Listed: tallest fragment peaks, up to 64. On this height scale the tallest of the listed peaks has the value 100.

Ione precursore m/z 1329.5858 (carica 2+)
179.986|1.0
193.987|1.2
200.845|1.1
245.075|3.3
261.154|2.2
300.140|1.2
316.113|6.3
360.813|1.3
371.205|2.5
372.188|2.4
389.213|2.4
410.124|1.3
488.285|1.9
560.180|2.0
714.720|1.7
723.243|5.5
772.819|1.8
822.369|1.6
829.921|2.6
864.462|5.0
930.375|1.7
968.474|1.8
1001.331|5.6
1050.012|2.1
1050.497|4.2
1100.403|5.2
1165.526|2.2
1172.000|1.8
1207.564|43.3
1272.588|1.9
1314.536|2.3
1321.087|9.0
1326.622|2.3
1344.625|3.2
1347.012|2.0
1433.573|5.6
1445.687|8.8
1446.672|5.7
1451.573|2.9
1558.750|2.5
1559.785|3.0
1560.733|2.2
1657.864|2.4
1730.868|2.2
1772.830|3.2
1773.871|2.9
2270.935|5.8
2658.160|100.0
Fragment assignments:
* 261.15 = y2
* 389.21 = y3
* 488.29 = y4
* 864.46 = y7
* 1207.56 = y10
* 1344.63 = y11
* 1445.69 = y12
* 1558.75 = y13
* 1657.86 = y14
* 1772.83 = y15
* 968.47 = y16 2+
* 1050.01 = y17 2+
* 245.08 = b2
* 316.11 = b3
* 560.18 = b5
* 723.24 = b6
* 1001.33 = b8
* 1100.40 = b9
* 1314.54 = b11
* 1451.57 = b12
* 371.21 = y3-H2O
* 372.19 = y3-NH3
* 1326.62 = y11-H2O
* 1433.57 = b12-H2O
* 1321.09 = prec-NH3 2+
* 2658.16 = prec
Putative IDs:
* DEAEDYYDVITHPMDFQTVQNK (very strong)
PTMs: none
Formula: C116H168N28O42S
Precursor error: -0.8 ppm
Explained intensity: 82%
Backbone bonds with an ion: 14 of 21
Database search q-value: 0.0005
Source protein: Tyrosine-protein kinase BAZ1B (BAZ1B, Q9UIG0)
Organism: Homo sapiens
Neutral mass: 2657.157 Da
Order not fixed by the main ion series: D1-E2, E4-D5, P13-D15, F16-T18, N21-K22

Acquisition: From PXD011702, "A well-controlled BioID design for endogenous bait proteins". The biological material was derived from Homo sapiens. Recorded for this sample: strain: HCT116; material: cells; treatment: doxorubicin and biotin; dose: doxorubicin 1 µM; biotin 50 µM; time: 24 h; medium: McCoy's 5A with dialyzed FBS; extract: streptavidin enrichment of biotinylated proteins. Enzymatic digestion was performed using trypsin. Instrument = Q Exactive. Fragments with a clear isotope pattern were recalculated as singly charged ions.